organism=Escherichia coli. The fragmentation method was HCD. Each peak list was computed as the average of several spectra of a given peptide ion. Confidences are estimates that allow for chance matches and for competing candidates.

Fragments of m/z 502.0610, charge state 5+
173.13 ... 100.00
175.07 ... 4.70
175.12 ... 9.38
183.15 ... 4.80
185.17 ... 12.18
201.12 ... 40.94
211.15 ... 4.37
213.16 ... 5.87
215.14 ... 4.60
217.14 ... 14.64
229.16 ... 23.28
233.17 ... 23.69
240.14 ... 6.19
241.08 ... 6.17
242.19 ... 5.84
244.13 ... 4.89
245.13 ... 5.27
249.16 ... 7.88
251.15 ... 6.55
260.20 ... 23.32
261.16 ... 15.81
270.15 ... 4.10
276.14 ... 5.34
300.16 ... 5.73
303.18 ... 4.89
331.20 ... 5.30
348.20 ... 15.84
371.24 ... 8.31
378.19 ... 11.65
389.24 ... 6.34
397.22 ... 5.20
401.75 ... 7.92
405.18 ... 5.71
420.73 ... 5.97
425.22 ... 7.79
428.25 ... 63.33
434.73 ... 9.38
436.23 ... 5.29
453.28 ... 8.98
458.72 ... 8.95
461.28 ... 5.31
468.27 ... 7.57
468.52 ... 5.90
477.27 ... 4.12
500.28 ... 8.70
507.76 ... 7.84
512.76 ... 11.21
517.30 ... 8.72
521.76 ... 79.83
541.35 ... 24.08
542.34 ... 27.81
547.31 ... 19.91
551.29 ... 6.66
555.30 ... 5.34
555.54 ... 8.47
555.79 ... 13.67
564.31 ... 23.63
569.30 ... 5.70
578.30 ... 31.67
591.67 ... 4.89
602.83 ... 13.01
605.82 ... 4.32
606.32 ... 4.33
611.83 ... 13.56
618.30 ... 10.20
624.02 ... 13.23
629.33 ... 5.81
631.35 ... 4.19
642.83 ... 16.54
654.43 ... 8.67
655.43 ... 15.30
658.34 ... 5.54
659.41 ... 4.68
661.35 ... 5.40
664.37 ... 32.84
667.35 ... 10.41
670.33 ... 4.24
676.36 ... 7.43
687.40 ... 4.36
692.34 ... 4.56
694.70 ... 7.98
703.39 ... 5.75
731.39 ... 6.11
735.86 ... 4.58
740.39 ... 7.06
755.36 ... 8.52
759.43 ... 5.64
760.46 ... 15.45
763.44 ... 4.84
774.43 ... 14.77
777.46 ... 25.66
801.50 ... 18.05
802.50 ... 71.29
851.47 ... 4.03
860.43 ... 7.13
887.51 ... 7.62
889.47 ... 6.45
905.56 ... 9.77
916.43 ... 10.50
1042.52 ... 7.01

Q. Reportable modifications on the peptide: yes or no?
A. No modifications to list.

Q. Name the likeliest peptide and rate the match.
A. SSIHSYRGPGLEEGMKIFQELK (confidence 99%)

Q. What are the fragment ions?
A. 175.07 = b2, 242.19 = y2-18, 260.20 = y2, 270.15 = b3-18, 300.16 = int(GLE), 371.24 = y3-18, 389.24 = y3, 397.22 = a4, 405.18 = int(FQE), 425.22 = b4, 453.28 = y7^2, 500.28 = y4-17, 512.76 = b10-18^2, 517.30 = y4, 521.76 = b10^2, 547.31 = y9^2, 569.30 = b11-18^2, 578.30 = b11^2, 602.83 = y10-18^2, 611.83 = y10^2, 642.83 = b12^2, 664.37 = y5, 667.35 = y11-18^2, 676.36 = y11^2, 694.70 = y18^3, 735.86 = b14^2, 740.39 = y19^3, 777.46 = y6, 905.56 = y7, 1042.52 = b10